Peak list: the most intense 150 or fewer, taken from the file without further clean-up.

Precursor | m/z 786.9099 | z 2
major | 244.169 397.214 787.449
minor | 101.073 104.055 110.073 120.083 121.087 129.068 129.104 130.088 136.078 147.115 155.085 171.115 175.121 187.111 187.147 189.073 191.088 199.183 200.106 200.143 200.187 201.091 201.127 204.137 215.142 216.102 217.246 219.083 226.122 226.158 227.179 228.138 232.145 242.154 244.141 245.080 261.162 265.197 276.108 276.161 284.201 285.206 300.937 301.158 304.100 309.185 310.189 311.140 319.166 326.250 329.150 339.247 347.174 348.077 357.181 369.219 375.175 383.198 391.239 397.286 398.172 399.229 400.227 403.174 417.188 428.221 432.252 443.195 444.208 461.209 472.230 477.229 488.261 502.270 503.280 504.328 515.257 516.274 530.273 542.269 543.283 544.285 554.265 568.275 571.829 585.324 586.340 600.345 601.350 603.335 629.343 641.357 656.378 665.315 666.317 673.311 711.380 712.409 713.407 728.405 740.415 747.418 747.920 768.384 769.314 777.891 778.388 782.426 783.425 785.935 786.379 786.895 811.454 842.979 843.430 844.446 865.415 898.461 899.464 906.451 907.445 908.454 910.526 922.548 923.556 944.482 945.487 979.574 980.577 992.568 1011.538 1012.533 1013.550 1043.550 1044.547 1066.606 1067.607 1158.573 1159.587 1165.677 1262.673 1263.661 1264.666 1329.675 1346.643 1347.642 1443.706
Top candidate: IIGMDVTDQPALD[+57.0215]K - fair
Observed mass: 1571.805 Da
Fragment assignments: 199.183 a2, 600.345 y5, 944.482 y8, 227.179 b2, 284.201 b3, 129.104 y1-H2O, 1346.643 y12, 147.115 y1, 1158.573 y10, 304.100 internal-GMD, 319.166 y2, 104.055 M immonium, 843.430 y7, 1347.642 y12 iso1, 1043.550 y9, 601.350 a6, 711.380 y6-NH3, 945.487 y8 iso1, 130.088 y1-NH3, 432.252 y3, 403.174 internal-GMDV, 417.188 internal-IGMD, 728.405 y6, 665.315 y12-NH3++, 101.073 Q immonium, 200.187 a2 iso1, 357.181 internal-ALD[+57.0215], 1044.547 y9 iso1, 530.273 b5, 629.343 b6, 301.158 y2-H2O, 285.206 b3 iso1

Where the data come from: Sample conditions: material: bacterial cells; medium: meat simulation medium; time: exponential growth phase. Proteolysis: trypsin. Mass spectrometer: Q Exactive HF-X. Fragmentation method: HCD.